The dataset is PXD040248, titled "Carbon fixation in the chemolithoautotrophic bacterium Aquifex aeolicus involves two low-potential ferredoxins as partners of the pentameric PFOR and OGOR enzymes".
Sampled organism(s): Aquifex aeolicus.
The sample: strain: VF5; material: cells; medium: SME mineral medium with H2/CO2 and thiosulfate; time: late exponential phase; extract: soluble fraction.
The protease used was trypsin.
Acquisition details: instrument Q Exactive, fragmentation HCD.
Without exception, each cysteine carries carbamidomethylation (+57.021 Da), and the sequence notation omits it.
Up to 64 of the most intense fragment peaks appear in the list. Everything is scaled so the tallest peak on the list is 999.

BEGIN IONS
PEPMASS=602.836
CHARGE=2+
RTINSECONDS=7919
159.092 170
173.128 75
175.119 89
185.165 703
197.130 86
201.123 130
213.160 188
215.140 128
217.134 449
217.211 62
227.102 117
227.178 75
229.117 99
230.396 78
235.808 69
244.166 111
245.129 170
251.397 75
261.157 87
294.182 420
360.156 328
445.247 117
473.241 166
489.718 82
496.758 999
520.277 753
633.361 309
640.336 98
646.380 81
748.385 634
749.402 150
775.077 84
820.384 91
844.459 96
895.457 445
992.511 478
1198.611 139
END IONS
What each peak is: 294.182: y2 +FK; 520.277: y4 +PE; 633.361: y5 +I; 748.385: y6 +D; 895.457: y7 +F; 992.511: y8 +P; 496.758: y8++; 213.160: b2 +VI; 185.165: a2; 201.123: int DI-CO; 217.134: int PF-CO; 227.102: int PE; 229.117: int DI; 245.129: int PF; 360.156: int PFD; 473.241: int IPFD
ID: VIPFDIPEFK
Match confidence: near certain
Modifications: none | Formula: C60H89N11O15 | Monoisotopic mass: 1203.6540 Da | Bond coverage: 6 of 9 | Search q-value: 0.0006 | Protein's organism: Aquifex aeolicus | Precursor neutral mass: 1203.657 Da